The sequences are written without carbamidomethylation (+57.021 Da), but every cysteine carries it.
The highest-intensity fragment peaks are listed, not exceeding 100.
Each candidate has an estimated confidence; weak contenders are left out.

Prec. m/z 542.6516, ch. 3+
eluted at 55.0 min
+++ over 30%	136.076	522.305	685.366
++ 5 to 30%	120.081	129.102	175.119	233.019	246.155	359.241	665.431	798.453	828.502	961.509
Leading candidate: KVPVLQYLYYLAR, 0.99
Calculated mass: 1624.9341 Da; Share of listed intensity explained: 89%; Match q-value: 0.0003
Fragment ions: 175.119 (y1 +R); 246.155 (y2 +A); 359.241 (y3 +L); 522.305 (y4 +Y); 685.366 (y5 +Y); 798.453 (y6 +L); 961.509 (y7 +Y); 665.431 (b6); 828.502 (b7 +Y); 136.076 (immonium Y)

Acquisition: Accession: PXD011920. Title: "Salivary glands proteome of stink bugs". Sample details: material: salivary glands (mature females); extract: soluble protein, trypsin digest. The sample was digested using trypsin. Measured on Q Exactive Plus.